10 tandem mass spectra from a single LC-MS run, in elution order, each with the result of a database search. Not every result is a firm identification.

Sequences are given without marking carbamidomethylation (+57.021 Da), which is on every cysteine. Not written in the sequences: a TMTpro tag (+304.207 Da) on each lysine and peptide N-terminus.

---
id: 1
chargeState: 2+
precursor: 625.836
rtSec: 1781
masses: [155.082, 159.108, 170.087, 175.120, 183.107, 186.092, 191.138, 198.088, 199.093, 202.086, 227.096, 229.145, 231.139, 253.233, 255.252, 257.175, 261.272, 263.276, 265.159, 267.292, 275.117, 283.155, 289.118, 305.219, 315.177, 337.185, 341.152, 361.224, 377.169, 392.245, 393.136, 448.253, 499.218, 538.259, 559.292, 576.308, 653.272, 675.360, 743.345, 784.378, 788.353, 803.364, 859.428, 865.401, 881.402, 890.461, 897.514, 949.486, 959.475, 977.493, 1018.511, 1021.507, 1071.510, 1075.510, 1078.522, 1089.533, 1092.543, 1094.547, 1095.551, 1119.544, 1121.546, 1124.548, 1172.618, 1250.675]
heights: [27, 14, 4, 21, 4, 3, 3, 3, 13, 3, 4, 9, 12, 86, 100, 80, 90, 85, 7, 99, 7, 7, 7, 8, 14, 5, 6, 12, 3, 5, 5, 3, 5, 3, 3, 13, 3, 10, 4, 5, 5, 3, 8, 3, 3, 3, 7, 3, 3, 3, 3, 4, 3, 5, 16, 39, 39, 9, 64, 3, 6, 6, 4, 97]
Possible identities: {"SGPEQSSVR": "85%"}
Peaks accounted for:
| m/z | ion |
|---|---|
| 175.120 | y1 |
| 361.224 | y3 |
| 392.245 | b1 |
| 448.253 | y4 |
| 559.292 | y5-NH3 |
| 576.308 | y5 |
| 675.360 | b4 |
| 859.428 | y8 |
| 890.461 | b6 |
| 959.475 | b7-H2O |
| 977.493 | b7 |
| 1250.675 | precursor |

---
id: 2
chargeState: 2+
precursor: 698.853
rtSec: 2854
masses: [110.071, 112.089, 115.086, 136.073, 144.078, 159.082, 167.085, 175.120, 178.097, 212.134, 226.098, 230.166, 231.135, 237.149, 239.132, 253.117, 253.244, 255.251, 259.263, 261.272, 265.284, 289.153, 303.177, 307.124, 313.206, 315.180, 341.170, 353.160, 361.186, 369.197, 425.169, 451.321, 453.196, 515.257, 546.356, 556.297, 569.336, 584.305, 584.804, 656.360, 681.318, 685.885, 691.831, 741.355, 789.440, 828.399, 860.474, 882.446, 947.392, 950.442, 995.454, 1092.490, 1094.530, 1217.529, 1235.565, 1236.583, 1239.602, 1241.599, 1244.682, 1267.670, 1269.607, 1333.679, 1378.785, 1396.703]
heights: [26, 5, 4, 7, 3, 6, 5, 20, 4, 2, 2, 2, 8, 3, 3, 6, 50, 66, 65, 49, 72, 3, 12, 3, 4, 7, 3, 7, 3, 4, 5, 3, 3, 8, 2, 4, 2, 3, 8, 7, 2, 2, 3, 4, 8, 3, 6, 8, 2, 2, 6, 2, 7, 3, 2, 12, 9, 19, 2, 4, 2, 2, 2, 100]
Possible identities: {"TYSPEPDQR": "45%"}
Peaks accounted for:
| m/z | ion |
|---|---|
| 136.073 | immonium Y |
| 175.120 | y1 |
| 303.177 | y2 |
| 515.257 | y4 |
| 569.336 | b2 |
| 656.360 | b3 |
| 741.355 | y6 |
| 828.399 | y7 |
| 882.446 | b5 |
| 1094.530 | b7 |
| 1396.703 | precursor |

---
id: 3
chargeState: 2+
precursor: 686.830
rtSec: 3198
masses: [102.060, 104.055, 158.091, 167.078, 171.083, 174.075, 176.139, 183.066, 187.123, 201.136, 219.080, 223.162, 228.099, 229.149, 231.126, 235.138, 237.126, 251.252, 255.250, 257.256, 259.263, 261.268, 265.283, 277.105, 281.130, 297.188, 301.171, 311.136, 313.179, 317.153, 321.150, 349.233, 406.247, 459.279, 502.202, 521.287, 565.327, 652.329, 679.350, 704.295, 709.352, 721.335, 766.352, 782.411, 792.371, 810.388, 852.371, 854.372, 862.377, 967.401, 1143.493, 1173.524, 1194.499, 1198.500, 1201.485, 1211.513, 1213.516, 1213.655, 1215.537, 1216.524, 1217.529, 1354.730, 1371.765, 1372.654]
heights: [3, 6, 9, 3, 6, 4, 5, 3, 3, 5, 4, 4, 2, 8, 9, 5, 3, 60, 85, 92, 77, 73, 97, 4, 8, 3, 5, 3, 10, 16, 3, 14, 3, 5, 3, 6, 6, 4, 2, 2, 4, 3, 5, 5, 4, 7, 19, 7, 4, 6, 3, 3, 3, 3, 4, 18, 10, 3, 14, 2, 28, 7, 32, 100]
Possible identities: {"TDMGTMQER": "75%"}
Peaks accounted for:
| m/z | ion |
|---|---|
| 104.055 | immonium M |
| 158.091 | y1-NH3 |
| 521.287 | b2 |
| 652.329 | b3 |
| 704.295 | y6-NH3 |
| 709.352 | b4 |
| 721.335 | y6 |
| 810.388 | b5 |
| 852.371 | y7 |
| 967.401 | y8 |
| 1372.654 | precursor |

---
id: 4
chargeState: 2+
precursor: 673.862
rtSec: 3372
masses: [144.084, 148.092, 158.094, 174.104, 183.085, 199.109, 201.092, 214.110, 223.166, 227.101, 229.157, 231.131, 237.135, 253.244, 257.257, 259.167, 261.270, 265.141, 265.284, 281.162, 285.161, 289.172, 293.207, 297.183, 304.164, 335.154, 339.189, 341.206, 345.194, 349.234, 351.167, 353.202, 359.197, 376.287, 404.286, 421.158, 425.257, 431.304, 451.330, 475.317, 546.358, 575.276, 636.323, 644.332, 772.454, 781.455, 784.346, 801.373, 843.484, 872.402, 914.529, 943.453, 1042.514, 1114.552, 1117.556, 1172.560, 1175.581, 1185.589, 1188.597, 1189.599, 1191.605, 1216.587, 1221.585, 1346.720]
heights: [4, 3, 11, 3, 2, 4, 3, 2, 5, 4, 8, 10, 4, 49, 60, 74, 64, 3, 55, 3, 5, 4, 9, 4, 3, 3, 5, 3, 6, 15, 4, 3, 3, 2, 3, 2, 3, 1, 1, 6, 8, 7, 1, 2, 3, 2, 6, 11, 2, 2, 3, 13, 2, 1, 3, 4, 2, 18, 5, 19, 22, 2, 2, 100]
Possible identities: {"VAAPEAAEER": "90%"}
Peaks accounted for:
| m/z | ion |
|---|---|
| 158.094 | y1-NH3 |
| 304.164 | y2 |
| 376.287 | a1 |
| 404.286 | b1 |
| 475.317 | b2 |
| 546.358 | b3 |
| 575.276 | y5 |
| 772.454 | b5 |
| 784.346 | y7-NH3 |
| 801.373 | y7 |
| 843.484 | b6 |
| 872.402 | y8 |
| 914.529 | b7 |
| 943.453 | y9 |
| 1346.720 | precursor |

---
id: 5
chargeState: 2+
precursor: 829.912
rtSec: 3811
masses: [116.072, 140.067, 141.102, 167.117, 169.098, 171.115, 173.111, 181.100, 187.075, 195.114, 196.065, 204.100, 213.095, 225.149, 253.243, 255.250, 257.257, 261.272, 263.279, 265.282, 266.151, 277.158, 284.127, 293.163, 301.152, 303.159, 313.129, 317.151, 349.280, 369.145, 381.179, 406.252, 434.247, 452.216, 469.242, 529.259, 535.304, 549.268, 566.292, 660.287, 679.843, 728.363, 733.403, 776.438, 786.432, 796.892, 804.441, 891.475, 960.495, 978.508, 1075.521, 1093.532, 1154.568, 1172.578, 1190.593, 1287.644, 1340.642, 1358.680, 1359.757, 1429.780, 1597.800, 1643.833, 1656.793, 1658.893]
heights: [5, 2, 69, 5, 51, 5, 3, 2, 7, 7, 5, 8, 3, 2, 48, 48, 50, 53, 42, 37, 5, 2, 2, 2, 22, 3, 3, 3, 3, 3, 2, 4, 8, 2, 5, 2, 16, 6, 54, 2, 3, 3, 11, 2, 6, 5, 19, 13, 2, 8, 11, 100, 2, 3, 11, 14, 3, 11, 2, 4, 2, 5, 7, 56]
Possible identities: {"ETPTASSDPPAPAN": "99%"}
Peaks accounted for:
| m/z | ion |
|---|---|
| 187.075 | y2-NH3 |
| 204.100 | y2 |
| 266.151 | PPA internal |
| 284.127 | y3-NH3 |
| 301.152 | y3 |
| 381.179 | DPPA internal |
| 452.216 | y5-NH3 |
| 469.242 | y5 |
| 535.304 | b2 |
| 549.268 | y6-NH3 |
| 566.292 | y6 |
| 733.403 | b4 |
| 786.432 | b5-H2O |
| 804.441 | b5 |
| 891.475 | b6 |
| 960.495 | b7-H2O |
| 978.508 | b7 |
| 1075.521 | b8-H2O |
| 1093.532 | b8 |
| 1172.578 | b9-H2O |
| 1190.593 | b9 |
| 1287.644 | b10 |
| 1358.680 | b11 |

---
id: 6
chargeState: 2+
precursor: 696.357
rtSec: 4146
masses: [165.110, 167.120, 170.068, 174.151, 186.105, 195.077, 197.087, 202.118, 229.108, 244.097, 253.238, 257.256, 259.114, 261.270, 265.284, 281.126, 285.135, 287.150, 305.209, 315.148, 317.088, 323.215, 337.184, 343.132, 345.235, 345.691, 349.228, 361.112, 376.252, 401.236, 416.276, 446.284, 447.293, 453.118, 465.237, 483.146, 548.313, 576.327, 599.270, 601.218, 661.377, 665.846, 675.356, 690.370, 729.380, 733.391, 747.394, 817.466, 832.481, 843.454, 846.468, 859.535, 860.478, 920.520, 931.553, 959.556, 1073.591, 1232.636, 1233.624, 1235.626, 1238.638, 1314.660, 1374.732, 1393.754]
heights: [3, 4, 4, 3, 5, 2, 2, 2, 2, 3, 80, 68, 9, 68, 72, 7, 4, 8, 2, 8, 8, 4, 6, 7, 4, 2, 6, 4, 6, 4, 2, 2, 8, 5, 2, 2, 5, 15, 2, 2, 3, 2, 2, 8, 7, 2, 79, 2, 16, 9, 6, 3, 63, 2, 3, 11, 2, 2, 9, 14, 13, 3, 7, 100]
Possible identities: {"AAENGLVNGEN": "99%"}
Peaks accounted for:
| m/z | ion |
|---|---|
| 244.097 | y2-H2O |
| 376.252 | b1 |
| 447.293 | b2 |
| 576.327 | b3 |
| 690.370 | b4 |
| 729.380 | b5-H2O |
| 747.394 | b5 |
| 832.481 | a6 |
| 843.454 | b6-NH3 |
| 860.478 | b6 |
| 931.553 | a7 |
| 959.556 | b7 |
| 1073.591 | b8 |

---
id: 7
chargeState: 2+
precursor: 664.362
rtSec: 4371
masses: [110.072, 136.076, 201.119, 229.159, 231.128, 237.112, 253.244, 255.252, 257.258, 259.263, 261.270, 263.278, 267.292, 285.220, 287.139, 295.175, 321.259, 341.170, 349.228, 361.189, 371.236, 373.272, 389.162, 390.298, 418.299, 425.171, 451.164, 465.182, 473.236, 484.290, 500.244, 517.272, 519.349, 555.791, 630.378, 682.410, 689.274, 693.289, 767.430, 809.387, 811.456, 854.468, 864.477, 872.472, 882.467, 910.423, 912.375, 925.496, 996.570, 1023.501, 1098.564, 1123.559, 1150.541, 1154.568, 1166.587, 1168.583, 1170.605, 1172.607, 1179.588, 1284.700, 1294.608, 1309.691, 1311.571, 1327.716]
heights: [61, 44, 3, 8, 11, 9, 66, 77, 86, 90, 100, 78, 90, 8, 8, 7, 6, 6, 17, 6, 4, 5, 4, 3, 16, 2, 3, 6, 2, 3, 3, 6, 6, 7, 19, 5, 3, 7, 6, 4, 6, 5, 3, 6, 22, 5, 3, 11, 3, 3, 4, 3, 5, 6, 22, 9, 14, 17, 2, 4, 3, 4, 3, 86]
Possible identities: {"LTYENVER": "65%"}
Peaks accounted for:
| m/z | ion |
|---|---|
| 136.076 | immonium Y |
| 287.139 | y2-NH3 |
| 390.298 | a1 |
| 418.299 | b1 |
| 500.244 | y4-NH3 |
| 517.272 | y4 |
| 519.349 | b2 |
| 682.410 | b3 |
| 809.387 | y6 |
| 811.456 | b4 |
| 910.423 | y7 |
| 925.496 | b5 |
| 1327.716 | precursor |

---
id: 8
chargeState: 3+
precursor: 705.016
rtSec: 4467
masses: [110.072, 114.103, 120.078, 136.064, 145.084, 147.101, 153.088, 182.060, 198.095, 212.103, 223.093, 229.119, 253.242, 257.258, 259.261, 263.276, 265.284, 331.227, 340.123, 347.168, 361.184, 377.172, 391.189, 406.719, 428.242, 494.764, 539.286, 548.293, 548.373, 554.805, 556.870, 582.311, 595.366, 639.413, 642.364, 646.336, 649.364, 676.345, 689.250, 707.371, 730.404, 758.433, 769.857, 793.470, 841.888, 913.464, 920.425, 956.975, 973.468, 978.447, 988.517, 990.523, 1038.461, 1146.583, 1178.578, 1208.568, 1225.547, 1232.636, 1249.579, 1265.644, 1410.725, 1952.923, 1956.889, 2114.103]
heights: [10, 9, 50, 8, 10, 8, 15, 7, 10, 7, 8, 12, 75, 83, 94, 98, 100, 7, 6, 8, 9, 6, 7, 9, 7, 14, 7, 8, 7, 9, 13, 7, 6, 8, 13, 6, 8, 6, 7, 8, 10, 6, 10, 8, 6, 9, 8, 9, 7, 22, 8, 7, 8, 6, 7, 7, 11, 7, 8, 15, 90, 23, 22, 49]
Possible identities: unidentified

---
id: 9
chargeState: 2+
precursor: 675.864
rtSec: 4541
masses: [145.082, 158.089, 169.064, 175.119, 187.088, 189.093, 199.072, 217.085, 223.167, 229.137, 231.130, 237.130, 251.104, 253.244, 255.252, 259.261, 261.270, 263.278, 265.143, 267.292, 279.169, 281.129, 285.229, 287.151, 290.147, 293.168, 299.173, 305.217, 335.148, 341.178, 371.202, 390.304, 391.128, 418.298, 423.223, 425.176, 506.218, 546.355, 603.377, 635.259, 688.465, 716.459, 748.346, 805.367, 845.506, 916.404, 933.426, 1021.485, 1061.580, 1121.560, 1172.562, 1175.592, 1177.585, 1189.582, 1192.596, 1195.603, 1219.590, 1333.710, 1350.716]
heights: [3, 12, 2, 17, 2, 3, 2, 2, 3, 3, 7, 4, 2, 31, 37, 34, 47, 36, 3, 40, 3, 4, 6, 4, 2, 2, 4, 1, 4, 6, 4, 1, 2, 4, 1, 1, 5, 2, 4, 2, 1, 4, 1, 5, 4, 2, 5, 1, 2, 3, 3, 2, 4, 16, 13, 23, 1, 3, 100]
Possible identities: {"LQGLESEDR": "90%"}
Peaks accounted for:
| m/z | ion |
|---|---|
| 175.119 | y1 |
| 290.147 | y2 |
| 390.304 | a1 |
| 418.298 | b1 |
| 506.218 | y4 |
| 546.355 | b2 |
| 603.377 | b3 |
| 635.259 | y5 |
| 688.465 | a4 |
| 716.459 | b4 |
| 748.346 | y6 |
| 805.367 | y7 |
| 845.506 | b5 |
| 916.404 | y8-NH3 |
| 933.426 | y8 |
| 1061.580 | b7 |
| 1350.716 | precursor |

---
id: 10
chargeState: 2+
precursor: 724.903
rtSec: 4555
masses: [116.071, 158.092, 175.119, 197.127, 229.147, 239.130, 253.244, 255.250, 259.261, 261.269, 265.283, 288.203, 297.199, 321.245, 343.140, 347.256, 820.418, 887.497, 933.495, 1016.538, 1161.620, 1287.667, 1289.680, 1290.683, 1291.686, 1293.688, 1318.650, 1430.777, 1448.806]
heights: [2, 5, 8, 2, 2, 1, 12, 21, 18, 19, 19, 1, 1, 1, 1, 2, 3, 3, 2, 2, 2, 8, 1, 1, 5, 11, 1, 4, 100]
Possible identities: {"QENGSLVEIR": "90%"}
Peaks accounted for:
| m/z | ion |
|---|---|
| 158.092 | y1-NH3 |
| 175.119 | y1 |
| 288.203 | y2 |
| 820.418 | b5 |
| 887.497 | y8 |
| 933.495 | b6 |
| 1016.538 | y9 |
| 1161.620 | b8 |
| 1448.806 | precursor |

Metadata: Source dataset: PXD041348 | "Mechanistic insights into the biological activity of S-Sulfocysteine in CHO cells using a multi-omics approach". The sample was obtained from Cricetulus griseus. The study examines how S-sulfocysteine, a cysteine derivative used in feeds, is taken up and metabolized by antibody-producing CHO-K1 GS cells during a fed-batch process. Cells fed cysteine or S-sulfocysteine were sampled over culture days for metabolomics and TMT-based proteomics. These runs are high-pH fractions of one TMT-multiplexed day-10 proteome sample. Cell pellets lysed in RIPA, reduced/alkylated, on-bead trypsin digestion (KingFisher), TMTpro 16plex labeling, mixed, high-pH reversed-phase fractionation; nanoLC on Aurora C18 column with timsTOF Pro in DDA-PASEF positive mode. Sample details: run type: fraction series; strain: CHO-K1 GS; material: cells; extract: tryptic peptides, high pH reversed-phase fraction; fraction: fraction 1. The proteins had been digested by trypsin. The peptides were measured on timsTOF Pro.